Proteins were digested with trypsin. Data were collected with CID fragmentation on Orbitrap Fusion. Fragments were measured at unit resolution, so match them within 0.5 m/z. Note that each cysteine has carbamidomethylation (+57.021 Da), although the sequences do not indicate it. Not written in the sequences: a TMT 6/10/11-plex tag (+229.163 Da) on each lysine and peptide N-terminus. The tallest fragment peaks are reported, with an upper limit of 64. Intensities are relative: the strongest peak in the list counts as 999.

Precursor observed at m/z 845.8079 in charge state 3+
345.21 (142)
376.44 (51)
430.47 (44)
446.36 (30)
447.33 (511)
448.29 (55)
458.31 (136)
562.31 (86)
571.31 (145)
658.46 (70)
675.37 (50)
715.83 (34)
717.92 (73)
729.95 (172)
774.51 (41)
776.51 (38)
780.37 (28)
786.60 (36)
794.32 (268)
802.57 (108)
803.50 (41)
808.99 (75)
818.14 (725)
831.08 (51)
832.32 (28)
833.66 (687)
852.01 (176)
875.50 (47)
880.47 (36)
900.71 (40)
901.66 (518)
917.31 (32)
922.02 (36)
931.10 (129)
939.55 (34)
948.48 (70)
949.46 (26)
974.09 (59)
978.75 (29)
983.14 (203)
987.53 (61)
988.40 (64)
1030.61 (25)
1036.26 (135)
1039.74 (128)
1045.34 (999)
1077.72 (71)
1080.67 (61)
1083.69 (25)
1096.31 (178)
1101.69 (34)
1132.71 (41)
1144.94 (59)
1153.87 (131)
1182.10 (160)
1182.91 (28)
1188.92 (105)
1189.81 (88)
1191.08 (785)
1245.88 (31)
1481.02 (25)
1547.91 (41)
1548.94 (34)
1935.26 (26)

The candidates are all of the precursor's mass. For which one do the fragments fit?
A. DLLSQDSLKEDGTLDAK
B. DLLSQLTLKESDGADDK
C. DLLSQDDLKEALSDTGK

A.

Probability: 99%
Assignments: 345.21 [b1] | 376.44 [y1] | 447.33 [y2] | 448.29 [y2 isotope] | 458.31 [b2] | 562.31 [y3] | 571.31 [b3] | 675.37 [y4] | 717.92 [y9²⁺] | 729.95 [b9²⁺] | 774.51 [y10²⁺] | 776.51 [y5] | 786.60 [b5] | 794.32 [b10²⁺] | 808.99 [y11-H2O²⁺] | 818.14 [y11²⁺] | 833.66 [y6] | 852.01 [b11²⁺] | 875.50 [y12²⁺] | 880.47 [b12²⁺] | 901.66 [b6] | 922.02 [b13-H2O²⁺] | 931.10 [b13²⁺] | 939.55 [y13²⁺] | 948.48 [y7] | 949.46 [y7 isotope] | 974.09 [y14-H2O²⁺] | 978.75 [b14-H2O²⁺] | 983.14 [y14²⁺] | 987.53 [b14²⁺] | 988.40 [b7] | 1030.61 [y15-H2O²⁺] | 1036.26 [b15-H2O²⁺] | 1039.74 [y15²⁺] | 1045.34 [b15²⁺] | 1077.72 [y8] | 1080.67 [b16²⁺] | 1083.69 [b8-H2O] | 1096.31 [y16²⁺] | 1101.69 [b8] | 1547.91 [y10] | 1548.94 [y10 isotope]